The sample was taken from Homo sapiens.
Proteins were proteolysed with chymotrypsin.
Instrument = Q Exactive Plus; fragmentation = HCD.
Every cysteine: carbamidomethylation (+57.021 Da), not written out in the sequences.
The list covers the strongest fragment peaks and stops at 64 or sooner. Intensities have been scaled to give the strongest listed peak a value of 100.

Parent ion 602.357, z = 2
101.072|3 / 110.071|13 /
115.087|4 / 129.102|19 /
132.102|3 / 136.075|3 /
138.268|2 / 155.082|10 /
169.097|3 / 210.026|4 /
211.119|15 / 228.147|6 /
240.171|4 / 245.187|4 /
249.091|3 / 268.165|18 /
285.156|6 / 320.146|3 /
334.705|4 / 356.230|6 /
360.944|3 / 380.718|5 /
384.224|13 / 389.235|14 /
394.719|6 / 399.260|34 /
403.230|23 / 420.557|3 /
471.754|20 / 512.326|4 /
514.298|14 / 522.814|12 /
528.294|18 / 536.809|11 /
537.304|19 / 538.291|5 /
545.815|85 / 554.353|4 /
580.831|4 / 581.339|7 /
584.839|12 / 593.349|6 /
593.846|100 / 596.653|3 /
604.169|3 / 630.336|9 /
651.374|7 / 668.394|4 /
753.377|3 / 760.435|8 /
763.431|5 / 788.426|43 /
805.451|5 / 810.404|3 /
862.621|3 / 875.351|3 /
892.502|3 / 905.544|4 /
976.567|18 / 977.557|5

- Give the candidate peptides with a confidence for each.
  ARAVRNHPGLL (confidence 0.99)

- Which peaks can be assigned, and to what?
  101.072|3 ? / 110.071|13 Imm-H /
115.087|4 ? / 129.102|19 ? /
132.102|3 y_1+ / 136.075|3 ? /
138.268|2 ? / 155.082|10 int(PG) /
169.097|3 ? / 210.026|4 ? /
211.119|15 b_2-NH3+ / 228.147|6 b_2+ /
240.171|4 ? / 245.187|4 y_2+ /
249.091|3 ? / 268.165|18 int(PGL) /
285.156|6 ? / 320.146|3 ? /
334.705|4 b_6++ / 356.230|6 ? /
360.944|3 ? / 380.718|5 ? /
384.224|13 ? / 389.235|14 ? /
394.719|6 b_7-NH3++ / 399.260|34 y_4+ /
403.230|23 b_7++ / 420.557|3 ? /
471.754|20 b_9-NH3++ / 512.326|4 ? /
514.298|14 ? / 522.814|12 ? /
528.294|18 b_10-NH3++ / 536.809|11 b_10++ /
537.304|19 ? / 538.291|5 ? /
545.815|85 ? / 554.353|4 b_5+ /
580.831|4 ? / 581.339|7 ? /
584.839|12 ? / 593.349|6 precursor-H2O++ /
593.846|100 precursor-NH3++ / 596.653|3 ? /
604.169|3 ? / 630.336|9 ? /
651.374|7 b_6-NH3+ / 668.394|4 b_6+ /
753.377|3 ? / 760.435|8 ? /
763.431|5 ? / 788.426|43 b_7-NH3+ /
805.451|5 b_7+ / 810.404|3 ? /
862.621|3 ? / 875.351|3 ? /
892.502|3 ? / 905.544|4 y_8+ /
976.567|18 y_9+ / 977.557|5 ?

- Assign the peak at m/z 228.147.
  The ion at m/z 228.147 is b_2+, corresponding to the first 2 residues (AR), charge 1+.